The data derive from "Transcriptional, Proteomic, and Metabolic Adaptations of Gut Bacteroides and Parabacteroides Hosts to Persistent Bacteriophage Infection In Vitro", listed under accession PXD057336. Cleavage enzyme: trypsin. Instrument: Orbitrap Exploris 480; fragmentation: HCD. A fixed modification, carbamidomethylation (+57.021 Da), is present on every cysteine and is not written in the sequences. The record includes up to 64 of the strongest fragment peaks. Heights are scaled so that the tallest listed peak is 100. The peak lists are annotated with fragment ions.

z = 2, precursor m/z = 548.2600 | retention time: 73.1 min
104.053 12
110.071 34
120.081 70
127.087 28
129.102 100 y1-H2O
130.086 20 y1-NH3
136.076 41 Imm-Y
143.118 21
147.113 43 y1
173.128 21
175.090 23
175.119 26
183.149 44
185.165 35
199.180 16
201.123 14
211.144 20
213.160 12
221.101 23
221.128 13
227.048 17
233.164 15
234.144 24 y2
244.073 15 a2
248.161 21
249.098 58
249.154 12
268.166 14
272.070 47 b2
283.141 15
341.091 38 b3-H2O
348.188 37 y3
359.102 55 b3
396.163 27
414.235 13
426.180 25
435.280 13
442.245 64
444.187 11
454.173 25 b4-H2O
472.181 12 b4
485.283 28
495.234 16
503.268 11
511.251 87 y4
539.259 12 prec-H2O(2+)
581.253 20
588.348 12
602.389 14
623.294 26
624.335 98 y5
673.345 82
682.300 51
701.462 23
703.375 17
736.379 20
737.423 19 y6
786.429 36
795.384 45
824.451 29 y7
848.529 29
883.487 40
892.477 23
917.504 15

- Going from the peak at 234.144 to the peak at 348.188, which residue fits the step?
  The residue matching the gap of 114.044 is asparagine (N), residue mass 114.043.

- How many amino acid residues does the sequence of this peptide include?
  Peptide length = 9 residues.

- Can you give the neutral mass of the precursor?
  1094.505 Da, i.e. (m/z − 1.00728) × 2.

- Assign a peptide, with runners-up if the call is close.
    CQ[Ammonia-loss]SLLYNSK (0.90)

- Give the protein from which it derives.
  mannose-1-phosphate guanylyltransferase (rfbM_2, A0A6N2RL23, Bacteroides intestinalis), residues 297 to 305 (shared; other genes: 4).

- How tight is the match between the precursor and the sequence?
  That is an error of -1.1 ppm, since the calculated m/z is 548.2606.